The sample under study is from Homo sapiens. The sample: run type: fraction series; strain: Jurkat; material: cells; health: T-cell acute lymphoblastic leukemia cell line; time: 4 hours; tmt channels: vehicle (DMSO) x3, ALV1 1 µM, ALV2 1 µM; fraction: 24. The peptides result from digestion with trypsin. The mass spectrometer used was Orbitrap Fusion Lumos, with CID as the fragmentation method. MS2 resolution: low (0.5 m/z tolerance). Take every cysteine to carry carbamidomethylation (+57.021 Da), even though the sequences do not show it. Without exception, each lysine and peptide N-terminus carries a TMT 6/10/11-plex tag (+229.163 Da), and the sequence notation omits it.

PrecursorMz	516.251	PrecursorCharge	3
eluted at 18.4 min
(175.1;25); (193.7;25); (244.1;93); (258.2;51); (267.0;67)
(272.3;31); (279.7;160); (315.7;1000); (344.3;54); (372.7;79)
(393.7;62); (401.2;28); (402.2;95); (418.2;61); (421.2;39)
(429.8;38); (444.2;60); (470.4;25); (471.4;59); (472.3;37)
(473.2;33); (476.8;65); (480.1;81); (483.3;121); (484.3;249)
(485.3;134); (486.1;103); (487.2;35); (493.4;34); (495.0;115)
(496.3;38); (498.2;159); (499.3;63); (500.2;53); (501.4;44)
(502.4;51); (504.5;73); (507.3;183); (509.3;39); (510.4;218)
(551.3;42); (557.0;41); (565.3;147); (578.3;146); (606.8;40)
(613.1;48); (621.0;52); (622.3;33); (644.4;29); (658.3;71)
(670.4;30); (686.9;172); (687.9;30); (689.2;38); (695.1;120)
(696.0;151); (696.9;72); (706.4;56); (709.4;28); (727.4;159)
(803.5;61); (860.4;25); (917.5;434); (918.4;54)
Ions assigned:
mz,ion
175.1,y1
315.7,b3^2+
372.7,b5^2+
402.2,y6^2+
418.2,y3
498.2,b2-NH3
499.3,b2-NH3 isotope
510.4,precursor-H2O^3+
565.3,b8^2+
578.3,y4
658.3,b9^2+
670.4,b4-NH3
686.9,b10^2+
706.4,y5
727.4,b5-NH3
803.5,y6
860.4,y7
917.5,y8
918.4,y8 isotope
Likeliest peptide: REDGGPQCWGR [0.99]
Modified residues: only the fixed ones
Explained intensity: 50%
Bonds covered: 8 of 10
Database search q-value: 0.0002
Source protein: Protein FAM98C (FAM98C, Q17RN3)
Residues: 333-343
Organism: Homo sapiens
Measured neutral mass: 1545.731 Da
Order not fixed by the main ion series: R1-D3